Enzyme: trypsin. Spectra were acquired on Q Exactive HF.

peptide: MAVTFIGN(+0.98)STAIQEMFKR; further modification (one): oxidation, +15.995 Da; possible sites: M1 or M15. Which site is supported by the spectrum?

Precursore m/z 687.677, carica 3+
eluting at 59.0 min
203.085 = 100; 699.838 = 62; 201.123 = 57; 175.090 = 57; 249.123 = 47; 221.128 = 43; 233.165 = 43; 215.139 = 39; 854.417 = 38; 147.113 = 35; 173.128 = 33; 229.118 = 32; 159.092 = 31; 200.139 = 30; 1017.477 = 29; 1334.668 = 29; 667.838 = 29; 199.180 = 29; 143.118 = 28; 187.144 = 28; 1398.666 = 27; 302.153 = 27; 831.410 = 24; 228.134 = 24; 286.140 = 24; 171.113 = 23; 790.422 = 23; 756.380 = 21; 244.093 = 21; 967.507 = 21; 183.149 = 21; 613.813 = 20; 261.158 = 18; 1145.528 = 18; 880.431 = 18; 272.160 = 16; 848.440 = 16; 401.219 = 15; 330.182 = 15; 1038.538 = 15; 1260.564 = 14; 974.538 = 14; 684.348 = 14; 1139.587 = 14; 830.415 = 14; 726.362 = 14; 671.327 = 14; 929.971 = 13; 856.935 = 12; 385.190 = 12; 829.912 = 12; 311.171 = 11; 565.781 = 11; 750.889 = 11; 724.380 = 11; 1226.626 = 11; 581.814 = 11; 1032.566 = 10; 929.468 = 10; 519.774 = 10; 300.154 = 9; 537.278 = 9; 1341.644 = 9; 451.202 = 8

ion(s): b2 at 203.085, y12++ at 699.838 and y6 at 854.417 | fits: M15 | does not fit: M1. The peptide is MAVTFIGN(+0.98)STAIQEM(+15.99)FKR; the site is M15.

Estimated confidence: 99%
Fragment matches: {"726.362": "y5", "854.417": "y6", "967.507": "y7", "1038.538": "y8", "519.774": "y8++", "1139.587": "y9", "1226.626": "y10", "613.813": "y10++", "1341.644": "y11", "671.327": "y11++", "1398.666": "y12", "699.838": "y12++", "756.380": "y13++", "829.912": "y14++", "880.431": "y15++", "929.971": "y16++", "203.085": "b2", "302.153": "b3", "790.422": "y6-CH4SO", "974.538": "y8-CH4SO", "581.814": "y10-CH4SO++", "1334.668": "y12-CH4SO", "667.838": "y12-CH4SO++", "724.380": "y13-CH4SO++", "848.440": "y15-CH4SO++", "385.190": "b4-H2O", "175.090": "a2", "272.160": "AVT internal", "286.140": "IGN(+0.98) internal", "830.415": "y14++ M+1"}